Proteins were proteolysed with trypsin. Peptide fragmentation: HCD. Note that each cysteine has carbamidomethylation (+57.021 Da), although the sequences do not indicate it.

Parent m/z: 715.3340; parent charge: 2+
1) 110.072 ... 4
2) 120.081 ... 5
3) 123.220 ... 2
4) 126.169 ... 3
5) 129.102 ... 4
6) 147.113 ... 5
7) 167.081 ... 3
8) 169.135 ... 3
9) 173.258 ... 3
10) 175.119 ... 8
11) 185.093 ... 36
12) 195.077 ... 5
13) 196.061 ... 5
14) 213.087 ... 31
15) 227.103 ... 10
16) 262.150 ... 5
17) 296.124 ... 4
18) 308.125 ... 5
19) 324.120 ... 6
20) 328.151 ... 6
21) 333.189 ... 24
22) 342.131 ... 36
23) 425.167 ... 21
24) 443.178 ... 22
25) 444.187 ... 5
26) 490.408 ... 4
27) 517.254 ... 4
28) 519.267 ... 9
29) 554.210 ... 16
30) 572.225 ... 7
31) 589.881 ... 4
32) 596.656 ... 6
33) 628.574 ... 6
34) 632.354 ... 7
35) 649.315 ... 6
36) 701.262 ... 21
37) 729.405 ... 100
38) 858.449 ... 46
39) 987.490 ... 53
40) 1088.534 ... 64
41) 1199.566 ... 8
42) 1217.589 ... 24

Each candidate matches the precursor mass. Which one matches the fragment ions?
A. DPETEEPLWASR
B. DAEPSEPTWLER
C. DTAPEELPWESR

DPETEEPLWASR, choice A. Matching the b and y ions to the spectrum gives 15 for A, 1 for B and 2 for C.

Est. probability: 0.99
Fragment annotation: y1 (175.12); y2 (262.15); y3 (333.19); y4 (519.27); y5 (632.35); y6 (729.41); y7 (858.45); y8 (987.49); y9 (1088.53); y10 (1217.59); b2 (213.09); b3 (342.13); b4 (443.18); b5 (572.23); b6 (701.26); y10-H2O (1199.57); y11-NH3++ (649.32); b2-H2O (195.08); b3-H2O (324.12); b4-H2O (425.17); b5-H2O (554.21); a2 (185.09); internal PE (227.10); internal PET (328.15)